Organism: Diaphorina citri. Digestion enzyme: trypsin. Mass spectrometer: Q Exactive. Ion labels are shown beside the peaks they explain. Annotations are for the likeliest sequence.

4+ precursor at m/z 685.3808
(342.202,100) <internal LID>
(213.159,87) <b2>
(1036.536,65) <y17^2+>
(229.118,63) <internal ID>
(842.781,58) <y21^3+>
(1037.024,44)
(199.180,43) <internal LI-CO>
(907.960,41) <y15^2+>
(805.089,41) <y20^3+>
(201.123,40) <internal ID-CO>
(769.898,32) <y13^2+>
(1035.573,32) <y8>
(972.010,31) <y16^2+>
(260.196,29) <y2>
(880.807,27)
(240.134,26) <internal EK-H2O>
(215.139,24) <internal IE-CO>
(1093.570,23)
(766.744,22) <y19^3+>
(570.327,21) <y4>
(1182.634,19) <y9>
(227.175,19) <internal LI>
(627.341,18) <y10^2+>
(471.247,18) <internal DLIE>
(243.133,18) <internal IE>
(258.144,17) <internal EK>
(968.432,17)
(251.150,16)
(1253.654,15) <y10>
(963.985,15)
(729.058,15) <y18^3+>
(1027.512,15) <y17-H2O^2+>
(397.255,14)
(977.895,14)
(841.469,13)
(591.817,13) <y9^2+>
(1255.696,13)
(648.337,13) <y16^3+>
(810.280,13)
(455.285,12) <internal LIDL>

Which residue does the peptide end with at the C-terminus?
Lysine, written K.

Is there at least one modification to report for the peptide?
None to report.

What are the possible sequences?
VLIDLIEKEFGDLAFPRPDYFLK
Reliability: very likely, 90%

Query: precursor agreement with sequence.
That is an error of +7.7 ppm, since the calculated m/z is 685.3755.

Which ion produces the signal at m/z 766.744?
Ion: y19^3+. m/z: 766.744. Corresponds to the last 19 residues (LIEKEFGDLAFPRPDYFLK), charge 3+.

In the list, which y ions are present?
y2, y4, y8, y9, y10, y13, y15, y16, y17, y18, y19, y20 and y21.

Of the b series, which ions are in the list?
b2.